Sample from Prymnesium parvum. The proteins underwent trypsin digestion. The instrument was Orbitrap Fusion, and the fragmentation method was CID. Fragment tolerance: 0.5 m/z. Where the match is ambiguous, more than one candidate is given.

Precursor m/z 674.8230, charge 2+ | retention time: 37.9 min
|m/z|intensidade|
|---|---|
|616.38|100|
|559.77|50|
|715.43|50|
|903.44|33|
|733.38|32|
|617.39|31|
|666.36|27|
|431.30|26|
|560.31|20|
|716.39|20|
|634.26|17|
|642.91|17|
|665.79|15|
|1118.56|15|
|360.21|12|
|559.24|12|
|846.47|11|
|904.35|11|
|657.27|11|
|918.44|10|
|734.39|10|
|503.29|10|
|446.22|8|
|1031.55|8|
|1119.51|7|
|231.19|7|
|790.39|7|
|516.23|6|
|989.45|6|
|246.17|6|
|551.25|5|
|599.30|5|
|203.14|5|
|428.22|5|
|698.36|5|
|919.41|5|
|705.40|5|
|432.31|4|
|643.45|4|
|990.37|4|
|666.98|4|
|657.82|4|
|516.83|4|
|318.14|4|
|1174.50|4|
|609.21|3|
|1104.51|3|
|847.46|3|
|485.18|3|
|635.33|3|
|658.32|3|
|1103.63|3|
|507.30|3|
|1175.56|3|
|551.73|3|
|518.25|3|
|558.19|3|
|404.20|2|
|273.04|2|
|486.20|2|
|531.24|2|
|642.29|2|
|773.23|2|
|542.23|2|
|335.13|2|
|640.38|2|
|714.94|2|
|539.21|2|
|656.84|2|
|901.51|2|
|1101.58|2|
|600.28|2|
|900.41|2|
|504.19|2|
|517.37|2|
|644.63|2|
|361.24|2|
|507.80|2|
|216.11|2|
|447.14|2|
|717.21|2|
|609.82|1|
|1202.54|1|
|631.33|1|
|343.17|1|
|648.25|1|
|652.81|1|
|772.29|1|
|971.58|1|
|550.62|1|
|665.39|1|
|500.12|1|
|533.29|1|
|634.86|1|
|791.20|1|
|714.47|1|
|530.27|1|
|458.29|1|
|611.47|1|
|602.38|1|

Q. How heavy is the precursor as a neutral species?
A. That works out to 1347.631 Da: (m/z − 1.00728) × 2.

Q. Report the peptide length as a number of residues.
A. A total of 13 residues.

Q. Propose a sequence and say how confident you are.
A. MVSQGMVGQANAR (prob. 99%)

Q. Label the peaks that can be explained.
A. a2 at 203.14, b2 at 231.19, y2 at 246.17, b3 at 318.14, y3 at 360.21, y3 iso1 at 361.24, b4-H2O at 428.22, y4 at 431.30, y4 iso1 at 432.31, b4 at 446.22, b4 iso1 at 447.14, b5-H2O at 485.18, b5 at 503.29, b5 iso1 at 504.19, y5 at 559.24, y11++ at 559.77, y6-NH3 at 599.30, y6-NH3 iso1 at 600.28, y6 at 616.38, y6 iso1 at 617.39, b6 at 634.26, precursor-H2O++ at 665.79, y7-NH3 at 698.36, a7 at 705.40, y7 at 715.43, b7 at 733.38, b7 iso1 at 734.39, b8 at 790.39, b8 iso1 at 791.20, y8 at 846.47, y8 iso1 at 847.46, y9 at 903.44, y9 iso1 at 904.35, b9 at 918.44, b9 iso1 at 919.41, b10 at 989.45, b10 iso1 at 990.37, y10 at 1031.55, b11 at 1103.63, y11 at 1118.56, y11 iso1 at 1119.51, b12 at 1174.50, b12 iso1 at 1175.56

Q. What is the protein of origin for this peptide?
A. RuvB-like helicase (AB1Y20_021979, A0AB34JHG6), residues 104 to 116.

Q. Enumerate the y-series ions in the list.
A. y2, y3, y4, y5, y6, y7, y8, y9, y10 and y11.

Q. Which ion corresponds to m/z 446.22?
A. You are looking at b4 at m/z 446.22, which corresponds to the first 4 residues (MVSQ), charge 1+.